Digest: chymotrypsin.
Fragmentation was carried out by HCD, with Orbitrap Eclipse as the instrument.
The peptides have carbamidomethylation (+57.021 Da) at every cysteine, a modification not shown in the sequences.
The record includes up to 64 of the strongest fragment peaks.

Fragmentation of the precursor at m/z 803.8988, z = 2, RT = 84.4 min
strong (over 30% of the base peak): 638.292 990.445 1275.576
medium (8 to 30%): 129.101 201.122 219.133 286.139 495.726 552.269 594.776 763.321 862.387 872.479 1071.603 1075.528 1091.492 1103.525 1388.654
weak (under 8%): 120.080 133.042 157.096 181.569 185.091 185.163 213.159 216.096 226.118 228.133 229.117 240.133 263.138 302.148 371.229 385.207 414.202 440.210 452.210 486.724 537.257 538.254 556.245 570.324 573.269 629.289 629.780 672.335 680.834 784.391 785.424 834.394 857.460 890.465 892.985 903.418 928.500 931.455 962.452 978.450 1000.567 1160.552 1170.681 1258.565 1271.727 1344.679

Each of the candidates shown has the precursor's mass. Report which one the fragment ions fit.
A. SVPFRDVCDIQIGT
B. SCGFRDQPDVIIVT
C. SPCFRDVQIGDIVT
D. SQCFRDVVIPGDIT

Choose C, SPCFRDVQIGDIVT. Number of matched b and y ions: 0 for A, 4 for B, 12 for C and 2 for D.

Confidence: 99%
Ions assigned: y2 +VT at 219.133 | b2 +SP at 185.091 | b6 at 763.321 | b7 +V at 862.387 | b8 +Q at 990.445 | b8^2+ at 495.726 | b9 +I at 1103.525 | b9^2+ at 552.269 | b10 +G at 1160.552 | b11 +D at 1275.576 | b11^2+ at 638.292 | b12 +I at 1388.654 | y2-18 at 201.122 | b8-18^2+ at 486.724 | b11-18^2+ at 629.289 | b11-17^2+ at 629.780 | a2 at 157.096 | a7 at 834.394 | a8 at 962.452 | a9 at 1075.528 | int IV-28 at 185.163 | int IV at 213.159 | int VQ at 228.133 | int DI at 229.117 | int IGD at 286.139 | int GDIV at 385.207 | imm(F) at 120.080 | imm(C(cam)) at 133.042